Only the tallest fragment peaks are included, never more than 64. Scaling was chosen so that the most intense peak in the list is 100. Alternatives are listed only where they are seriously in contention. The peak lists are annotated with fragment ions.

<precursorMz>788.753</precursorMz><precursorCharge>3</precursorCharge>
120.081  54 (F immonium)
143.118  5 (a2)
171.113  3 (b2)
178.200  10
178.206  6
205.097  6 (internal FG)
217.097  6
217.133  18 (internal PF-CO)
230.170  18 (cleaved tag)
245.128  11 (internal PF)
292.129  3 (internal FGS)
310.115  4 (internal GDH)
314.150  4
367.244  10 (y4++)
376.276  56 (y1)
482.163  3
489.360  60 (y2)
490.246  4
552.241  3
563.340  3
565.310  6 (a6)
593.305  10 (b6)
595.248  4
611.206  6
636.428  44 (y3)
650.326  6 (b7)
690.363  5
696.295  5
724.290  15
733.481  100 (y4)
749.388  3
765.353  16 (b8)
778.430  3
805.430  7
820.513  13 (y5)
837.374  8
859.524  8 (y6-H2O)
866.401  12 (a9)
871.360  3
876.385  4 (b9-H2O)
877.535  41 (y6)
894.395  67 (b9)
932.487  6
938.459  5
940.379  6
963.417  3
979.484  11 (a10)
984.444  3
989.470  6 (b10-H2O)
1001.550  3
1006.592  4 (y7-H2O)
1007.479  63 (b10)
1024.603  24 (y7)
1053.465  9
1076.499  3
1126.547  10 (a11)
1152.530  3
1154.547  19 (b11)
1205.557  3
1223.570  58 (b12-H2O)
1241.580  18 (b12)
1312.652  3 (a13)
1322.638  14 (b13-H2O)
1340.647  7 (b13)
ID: AVIGDHGDEIFSVFGSPFLK(tmt) (99%)
Monoisotopic mass: 2363.2364 Da
Bond coverage: 15 of 19
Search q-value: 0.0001
Protein's organism: Mus musculus

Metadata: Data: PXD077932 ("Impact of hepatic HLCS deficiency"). Sample: Mus musculus. Experimental condition: run type: fraction series; material: liver; genotype: Hlcs floxed; time: 24 h fasted; tmt mix: eGFP-injected control and iCre-injected Hlcs liver knockout; fraction: 9. Proteins were subjected to digestion with trypsin. Measured on Orbitrap Fusion Lumos (HCD).